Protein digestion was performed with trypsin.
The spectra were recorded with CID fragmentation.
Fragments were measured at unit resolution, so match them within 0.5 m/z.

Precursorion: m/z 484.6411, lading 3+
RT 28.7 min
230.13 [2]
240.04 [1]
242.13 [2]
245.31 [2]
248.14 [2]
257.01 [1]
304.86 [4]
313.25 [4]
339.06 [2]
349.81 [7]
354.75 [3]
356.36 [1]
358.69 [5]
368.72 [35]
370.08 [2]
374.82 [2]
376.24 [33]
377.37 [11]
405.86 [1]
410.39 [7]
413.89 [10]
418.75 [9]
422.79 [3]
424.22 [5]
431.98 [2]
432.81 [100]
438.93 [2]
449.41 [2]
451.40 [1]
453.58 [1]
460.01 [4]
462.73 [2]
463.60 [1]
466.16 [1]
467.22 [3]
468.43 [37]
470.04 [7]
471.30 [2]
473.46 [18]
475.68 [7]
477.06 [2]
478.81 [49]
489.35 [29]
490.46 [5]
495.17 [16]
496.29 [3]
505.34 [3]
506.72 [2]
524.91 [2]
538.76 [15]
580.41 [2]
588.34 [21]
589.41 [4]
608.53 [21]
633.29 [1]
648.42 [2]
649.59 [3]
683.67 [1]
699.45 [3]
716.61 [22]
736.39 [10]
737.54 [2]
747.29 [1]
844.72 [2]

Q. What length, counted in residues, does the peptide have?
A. Peptide length = 8 residues.

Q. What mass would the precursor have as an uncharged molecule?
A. Take the m/z, subtract 1.00728, multiply what remains by 3, and you get 1450.901 Da.

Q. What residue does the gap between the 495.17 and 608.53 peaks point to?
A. With a residue mass of 113.08, leucine or isoleucine (L/I) matches the gap of 113.36.

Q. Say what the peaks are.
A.
m/z 376.24: y(1)
m/z 489.35: y(2)
m/z 588.34: y(3)
m/z 716.61: y(4)
m/z 358.69: y(4)++
m/z 422.79: y(5)++
m/z 495.17: b(2)
m/z 248.14: b(2)++
m/z 608.53: b(3)
m/z 304.86: b(3)++
m/z 736.39: b(4)
m/z 368.72: b(4)++
m/z 432.81: b(5)++
m/z 538.76: b(7)++
m/z 473.46: b(6)-H2O++
m/z 467.22: a(2)
m/z 478.81: p-H2O+++
m/z 377.37: y(1) M+1
m/z 490.46: y(2) M+1
m/z 496.29: b(2) M+1
m/z 589.41: y(3) M+1
m/z 737.54: b(4) M+1

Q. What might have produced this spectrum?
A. [+229.1629]-QHLQQVLK[+229.1629]
Confidence: confident, 99%

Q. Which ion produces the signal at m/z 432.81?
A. That's b(5)++ at m/z 432.81, in other words the first 5 residues (QHLQQ), charge 2+.

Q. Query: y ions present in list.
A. y1, y2, y3, y4 and y5.